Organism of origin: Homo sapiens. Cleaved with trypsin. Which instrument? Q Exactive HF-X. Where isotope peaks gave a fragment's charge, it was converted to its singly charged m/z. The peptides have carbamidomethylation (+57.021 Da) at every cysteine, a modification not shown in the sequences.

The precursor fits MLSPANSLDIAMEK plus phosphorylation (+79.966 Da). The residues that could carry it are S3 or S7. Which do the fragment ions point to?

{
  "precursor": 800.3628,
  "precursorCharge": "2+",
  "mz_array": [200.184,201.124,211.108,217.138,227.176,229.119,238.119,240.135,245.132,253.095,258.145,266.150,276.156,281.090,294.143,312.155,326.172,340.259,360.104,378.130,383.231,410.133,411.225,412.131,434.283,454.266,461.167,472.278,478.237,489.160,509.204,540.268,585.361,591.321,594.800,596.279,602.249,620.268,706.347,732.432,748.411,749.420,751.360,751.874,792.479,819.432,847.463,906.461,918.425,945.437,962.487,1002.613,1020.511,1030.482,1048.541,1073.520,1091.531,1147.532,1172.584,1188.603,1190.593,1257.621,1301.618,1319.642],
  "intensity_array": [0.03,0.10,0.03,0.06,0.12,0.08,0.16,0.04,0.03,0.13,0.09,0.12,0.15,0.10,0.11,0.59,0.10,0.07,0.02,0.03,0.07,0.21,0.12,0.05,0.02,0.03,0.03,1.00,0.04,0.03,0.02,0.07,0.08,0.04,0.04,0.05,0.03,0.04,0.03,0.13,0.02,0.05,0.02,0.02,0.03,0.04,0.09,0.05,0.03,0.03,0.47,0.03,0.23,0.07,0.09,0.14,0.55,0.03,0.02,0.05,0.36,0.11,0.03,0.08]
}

Ion evidence (y9 at 1020.511, y10 at 1091.531 and y11 at 1188.603) fits S3, not S7. It sits on S3: MLS[Phospho]PANSLDIAMEK.

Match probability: 0.99
Annotation: 217.138 -> a2; 245.132 -> b2; 258.145 -> y2-18; 276.156 -> y2; 412.131 -> b3; 478.237 -> y4; 591.321 -> y5; 594.800 -> y11^2; 596.279 -> b6-98; 706.347 -> y6; 819.432 -> y7; 906.461 -> y8; 1020.511 -> y9; 1073.520 -> y10-18; 1091.531 -> y10; 1188.603 -> y11; 1257.621 -> y12-98